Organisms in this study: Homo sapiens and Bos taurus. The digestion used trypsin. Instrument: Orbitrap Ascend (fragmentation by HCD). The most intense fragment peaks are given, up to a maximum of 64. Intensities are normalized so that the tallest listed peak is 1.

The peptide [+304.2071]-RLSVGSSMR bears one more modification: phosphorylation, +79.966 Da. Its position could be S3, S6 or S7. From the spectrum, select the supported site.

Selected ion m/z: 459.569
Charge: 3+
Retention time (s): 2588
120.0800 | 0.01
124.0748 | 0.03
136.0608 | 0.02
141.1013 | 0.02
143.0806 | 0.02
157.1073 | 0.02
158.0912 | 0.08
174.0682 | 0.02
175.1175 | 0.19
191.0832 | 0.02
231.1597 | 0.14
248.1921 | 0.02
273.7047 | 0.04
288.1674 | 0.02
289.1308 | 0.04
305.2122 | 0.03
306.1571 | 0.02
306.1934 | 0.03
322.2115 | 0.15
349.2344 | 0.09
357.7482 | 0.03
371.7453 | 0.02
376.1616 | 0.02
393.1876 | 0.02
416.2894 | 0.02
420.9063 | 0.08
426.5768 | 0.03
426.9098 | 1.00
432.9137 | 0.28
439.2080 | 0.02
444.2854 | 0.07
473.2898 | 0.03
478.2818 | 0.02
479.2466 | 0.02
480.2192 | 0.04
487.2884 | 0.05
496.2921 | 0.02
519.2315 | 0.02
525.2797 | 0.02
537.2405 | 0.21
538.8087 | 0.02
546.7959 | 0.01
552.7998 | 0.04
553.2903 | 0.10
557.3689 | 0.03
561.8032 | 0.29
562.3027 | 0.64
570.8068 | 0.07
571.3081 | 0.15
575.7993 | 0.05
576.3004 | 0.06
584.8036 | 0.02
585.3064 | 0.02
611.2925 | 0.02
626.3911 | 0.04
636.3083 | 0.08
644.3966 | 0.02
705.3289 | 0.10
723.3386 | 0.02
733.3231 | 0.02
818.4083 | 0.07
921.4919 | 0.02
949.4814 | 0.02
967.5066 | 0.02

S3 carries the modification: [+304.2071]-RLS[+79.9663]VGSSMR. Putting the modification on S3 matches y4 at 480.2192, y5 at 537.2405 and y6 at 636.3083; putting it on S6 does not. The site that agrees with y4 at 480.2192, y5 at 537.2405 and y6 at 636.3083 is S3 and not S7.

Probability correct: 99%
Fragment annotation: 175.1175 [y1] | 306.1571 [y2] | 393.1876 [y3] | 480.2192 [y4] | 537.2405 [y5] | 636.3083 [y6] | 231.1597 [b1++] | 157.1073 [y1-H2O] | 158.0912 [y1-NH3] | 289.1308 [y2-NH3] | 376.1616 [y3-NH3] | 519.2315 [y5-H2O] | 705.3289 [y7-H3PO4] | 818.4083 [y8-H3PO4] | 557.3689 [b2-NH3] | 322.2115 [b3-H3PO4++] | 371.7453 [b4-H3PO4++] | 487.2884 [b7-H3PO4++] | 426.9098 [parent-H3PO4+++] | 305.2122 [tag ion]